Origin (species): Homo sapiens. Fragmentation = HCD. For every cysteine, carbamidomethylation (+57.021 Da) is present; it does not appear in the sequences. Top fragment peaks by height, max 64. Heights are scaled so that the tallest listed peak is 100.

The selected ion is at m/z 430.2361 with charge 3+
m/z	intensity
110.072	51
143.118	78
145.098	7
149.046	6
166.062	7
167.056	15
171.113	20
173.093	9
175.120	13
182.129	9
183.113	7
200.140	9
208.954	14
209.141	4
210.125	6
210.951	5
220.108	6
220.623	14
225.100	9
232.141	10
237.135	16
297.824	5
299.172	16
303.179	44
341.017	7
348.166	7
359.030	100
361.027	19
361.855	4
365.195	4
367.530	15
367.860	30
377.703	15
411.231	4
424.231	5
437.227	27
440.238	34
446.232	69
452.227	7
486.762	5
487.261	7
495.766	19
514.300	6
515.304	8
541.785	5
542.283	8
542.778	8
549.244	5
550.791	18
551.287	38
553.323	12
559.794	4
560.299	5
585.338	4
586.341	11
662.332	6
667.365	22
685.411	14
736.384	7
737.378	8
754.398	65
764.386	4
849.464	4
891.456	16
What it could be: {"GLQVHSNLHAGR": "99%"}
Mods: none | Calculated mass: 1287.6796 Da | Matched intensity: 63% | From protein: Basic helix-loop-helix ARNT-like protein 2 (BMAL2, Q8WYA1) | Location: 260-271 | Precursor neutral mass: 1287.686 Da
Assignments:
110.072: immonium H
143.118: a(2)
171.113: b(2)
175.120: y(1)
209.141: int VH-CO
220.623: y(4)++
225.100: int HS
232.141: y(2)
237.135: int VH
299.172: b(3)
303.179: y(3)
365.195: int QVH
377.703: y(7)++
411.231: y(11)+++
424.231: prec-H2O+++
437.227: y(8)-H2O++
440.238: y(4)
446.232: y(8)++
452.227: int QVHS
486.762: y(9)-H2O++
495.766: y(9)++
550.791: y(10)-H2O++
551.287: y(10)-NH3++
553.323: y(5)
559.794: y(10)++
560.299: y(10)++ isotope
667.365: y(6)
737.378: y(7)-NH3
754.398: y(7)
849.464: b(8)
891.456: y(8)